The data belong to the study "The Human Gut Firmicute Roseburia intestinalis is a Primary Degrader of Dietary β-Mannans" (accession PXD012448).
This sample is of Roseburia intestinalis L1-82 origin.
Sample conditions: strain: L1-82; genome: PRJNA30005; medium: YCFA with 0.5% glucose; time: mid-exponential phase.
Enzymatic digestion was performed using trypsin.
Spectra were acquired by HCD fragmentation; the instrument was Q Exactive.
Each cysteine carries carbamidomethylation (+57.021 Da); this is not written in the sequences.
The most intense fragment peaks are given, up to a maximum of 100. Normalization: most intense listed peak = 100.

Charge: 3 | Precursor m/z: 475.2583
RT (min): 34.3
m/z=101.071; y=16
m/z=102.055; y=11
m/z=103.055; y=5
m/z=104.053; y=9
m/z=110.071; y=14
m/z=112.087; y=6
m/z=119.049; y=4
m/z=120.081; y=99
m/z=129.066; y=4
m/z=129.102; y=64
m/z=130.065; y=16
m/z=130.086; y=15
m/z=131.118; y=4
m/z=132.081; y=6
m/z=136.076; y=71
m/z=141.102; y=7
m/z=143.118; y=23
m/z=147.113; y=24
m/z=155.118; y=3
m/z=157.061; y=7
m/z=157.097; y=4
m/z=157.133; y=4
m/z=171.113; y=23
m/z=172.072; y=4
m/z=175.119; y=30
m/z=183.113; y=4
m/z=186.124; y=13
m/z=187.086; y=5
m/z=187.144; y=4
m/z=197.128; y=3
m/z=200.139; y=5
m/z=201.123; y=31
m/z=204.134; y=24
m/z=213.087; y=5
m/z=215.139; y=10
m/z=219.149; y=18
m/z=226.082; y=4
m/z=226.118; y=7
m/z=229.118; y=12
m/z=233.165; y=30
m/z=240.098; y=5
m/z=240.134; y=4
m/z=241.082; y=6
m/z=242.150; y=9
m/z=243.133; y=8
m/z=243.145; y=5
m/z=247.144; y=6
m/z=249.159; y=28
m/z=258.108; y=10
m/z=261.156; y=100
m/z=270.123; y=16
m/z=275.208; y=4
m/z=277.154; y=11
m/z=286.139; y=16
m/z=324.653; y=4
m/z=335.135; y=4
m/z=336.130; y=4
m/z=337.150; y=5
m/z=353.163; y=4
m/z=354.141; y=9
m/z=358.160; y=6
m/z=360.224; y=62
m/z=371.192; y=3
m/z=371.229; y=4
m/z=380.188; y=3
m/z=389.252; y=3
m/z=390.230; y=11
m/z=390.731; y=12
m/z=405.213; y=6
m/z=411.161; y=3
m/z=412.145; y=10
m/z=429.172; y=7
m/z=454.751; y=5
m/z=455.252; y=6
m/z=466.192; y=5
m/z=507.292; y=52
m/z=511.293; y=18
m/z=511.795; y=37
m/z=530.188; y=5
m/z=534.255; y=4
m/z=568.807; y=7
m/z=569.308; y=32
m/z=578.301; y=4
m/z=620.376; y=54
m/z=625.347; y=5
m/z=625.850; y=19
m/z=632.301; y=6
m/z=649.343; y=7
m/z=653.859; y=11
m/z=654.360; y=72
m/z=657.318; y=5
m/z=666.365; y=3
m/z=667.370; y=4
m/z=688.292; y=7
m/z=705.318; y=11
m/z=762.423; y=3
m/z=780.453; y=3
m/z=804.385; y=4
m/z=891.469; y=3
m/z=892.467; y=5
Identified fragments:
101.071,Q immonium
102.055,E immonium
120.081,F immonium
129.102,y1-H2O+
130.086,y1-NH3+
136.076,Y immonium
147.113,y1+
186.124,y2-H2O+
204.134,y2+
243.145,y3-H2O+
249.159,a2+
261.156,y3+
277.154,b2+
360.224,y4+
371.192,int. LQE
405.213,b3+
429.172,int. QENG
507.292,y5+
534.255,b4+
620.376,y6+
688.292,b6-NH3+
705.318,b6+
804.385,b7+
Possible peptides:
1) YLQENGVLFVGGK: 99%
Modifications: none | Error: +1.7 ppm | Intensity explained: 48% | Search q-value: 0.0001 | From protein: Glutamate dehydrogenase (gdh, C7G5J4) | Species: Roseburia intestinalis